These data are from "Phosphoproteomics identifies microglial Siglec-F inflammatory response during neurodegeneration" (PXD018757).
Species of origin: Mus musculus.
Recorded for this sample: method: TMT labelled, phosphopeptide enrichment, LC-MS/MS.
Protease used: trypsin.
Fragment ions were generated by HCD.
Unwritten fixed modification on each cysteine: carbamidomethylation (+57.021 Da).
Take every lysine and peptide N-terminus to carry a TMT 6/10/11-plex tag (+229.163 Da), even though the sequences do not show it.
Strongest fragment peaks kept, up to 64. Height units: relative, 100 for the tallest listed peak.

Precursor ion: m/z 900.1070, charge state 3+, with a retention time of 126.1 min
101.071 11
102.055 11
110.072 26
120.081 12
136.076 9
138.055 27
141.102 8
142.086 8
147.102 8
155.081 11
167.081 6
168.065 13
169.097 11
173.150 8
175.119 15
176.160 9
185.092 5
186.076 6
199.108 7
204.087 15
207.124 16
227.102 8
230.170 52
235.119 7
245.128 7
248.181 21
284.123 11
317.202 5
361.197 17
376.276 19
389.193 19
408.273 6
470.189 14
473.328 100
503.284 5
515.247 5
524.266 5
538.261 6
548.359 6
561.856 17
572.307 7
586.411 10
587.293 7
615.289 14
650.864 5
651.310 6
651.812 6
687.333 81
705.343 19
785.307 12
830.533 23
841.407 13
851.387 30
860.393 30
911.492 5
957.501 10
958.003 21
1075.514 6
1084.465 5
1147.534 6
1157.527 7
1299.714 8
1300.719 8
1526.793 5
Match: CLS[+79.9663]DPGPHPEPGEGEPFIPK (99%)
Modified residues: phosphorylation on S3
Elemental formula: C112[13C]8H183N26[15N]2O38PS
Calculated monoisotopic mass: 2697.2916 Da
Error: +2.8 ppm
Explained intensity: 54%
Bonds covered: 7 of 19
Protein's organism: Mus musculus
Neutral mass: 2697.299 Da
Peak assignments: 102.055 Imm-E, 110.072 Imm-H, 120.081 Imm-F, 230.170 tag ion, 284.123 int. EPG, 376.276 y1, 389.193 int. PGPH, 470.189 int. PGEGE, 473.328 y2, 503.284 b2, 538.261 b8-H3PO4^2, 572.307 b3-H3PO4, 586.411 y3, 615.289 int. PGPHPE, 651.310 b10-H3PO4^2, 651.812 b10-H3PO4^2 M+1, 687.333 b4-H3PO4, 785.307 b4, 830.533 y5, 841.407 b6-H3PO4, 957.501 y16^2, 958.003 y16^2 M+1, 1075.514 b8-H3PO4, 1299.714 y10, 1300.719 y10 M+1